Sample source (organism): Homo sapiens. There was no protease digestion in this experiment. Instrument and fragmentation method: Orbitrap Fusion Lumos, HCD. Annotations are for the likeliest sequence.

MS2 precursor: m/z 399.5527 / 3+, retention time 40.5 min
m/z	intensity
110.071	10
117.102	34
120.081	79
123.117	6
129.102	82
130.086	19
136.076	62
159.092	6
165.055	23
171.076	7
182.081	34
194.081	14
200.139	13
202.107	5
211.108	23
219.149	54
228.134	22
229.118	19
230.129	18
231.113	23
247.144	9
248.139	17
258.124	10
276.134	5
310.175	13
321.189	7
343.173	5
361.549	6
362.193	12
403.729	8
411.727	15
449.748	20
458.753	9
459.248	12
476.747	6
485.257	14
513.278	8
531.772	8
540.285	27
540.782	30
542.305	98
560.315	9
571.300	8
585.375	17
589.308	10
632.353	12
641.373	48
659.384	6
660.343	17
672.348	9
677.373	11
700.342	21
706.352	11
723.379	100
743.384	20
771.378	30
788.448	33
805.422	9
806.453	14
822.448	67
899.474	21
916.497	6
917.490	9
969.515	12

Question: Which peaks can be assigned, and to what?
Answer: y6 723.379, imm F 120.081, y7 822.448, imm Y 136.076, int. FV-CO 219.149, y1 182.081, y9-NH3(2+) 540.782, y9-H2O(2+) 540.285, b2-NH3 211.108, b2 228.134, int. QF-CO 248.139, y7(2+) 411.727, y8(2+) 485.257, y2 310.175, a2 200.139, y8 969.515, y6(2+) 362.193, y6-NH3 706.352, int. FV 247.144, y7-NH3 805.422, b5-H2O 513.278, y8-NH3(2+) 476.747, int. GRE 343.173, int. QF 276.134

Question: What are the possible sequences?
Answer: VQFVGREAKY
Assignment confidence: 99%